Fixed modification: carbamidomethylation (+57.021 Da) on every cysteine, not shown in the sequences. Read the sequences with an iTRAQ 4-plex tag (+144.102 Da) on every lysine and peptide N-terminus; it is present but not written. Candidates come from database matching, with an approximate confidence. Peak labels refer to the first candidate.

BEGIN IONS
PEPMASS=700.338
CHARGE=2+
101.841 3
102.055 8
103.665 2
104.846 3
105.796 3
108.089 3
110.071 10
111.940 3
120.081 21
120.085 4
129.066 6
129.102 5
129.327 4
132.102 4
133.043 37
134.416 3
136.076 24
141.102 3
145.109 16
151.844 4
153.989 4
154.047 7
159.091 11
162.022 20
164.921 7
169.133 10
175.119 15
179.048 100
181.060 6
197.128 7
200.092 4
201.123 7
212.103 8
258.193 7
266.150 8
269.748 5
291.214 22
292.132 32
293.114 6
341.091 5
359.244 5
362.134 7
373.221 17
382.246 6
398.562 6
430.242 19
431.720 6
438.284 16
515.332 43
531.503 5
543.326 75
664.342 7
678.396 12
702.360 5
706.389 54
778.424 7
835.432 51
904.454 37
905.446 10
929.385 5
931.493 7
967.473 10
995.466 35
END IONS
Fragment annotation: 179.048 y1; 292.132 y2; 258.193 b1; 373.221 b2; 430.242 b3; 543.326 b4; 706.389 b5; 835.432 b6; 995.466 b7; 515.332 a4; 678.396 a5; 967.473 a7; 293.114 int YE; 102.055 immonium E; 133.043 immonium C(cam); 136.076 immonium Y; 145.109 cleaved tag
Proposed peptide: LDGLYECILC
Probability: 0.99
Other possibilities: n/a
Molecular formula: C58[13C]3H98N13[15N]O19S2; Monoisotopic mass: 1398.6645 Da; Cleavages seen: 9 of 9; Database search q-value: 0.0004; Protein match: Succinate dehydrogenase [ubiquinone] iron-sulfur subunit, mitochondrial (Sdhb, Q9CQA3); Protein's organism: Mus musculus; Neutral mass: 1398.661 Da; Order not shown by the fragments: none

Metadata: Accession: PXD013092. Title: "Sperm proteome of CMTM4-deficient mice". The sample is from Mus musculus. Protein cleavage by trypsin. The data come from Q Exactive.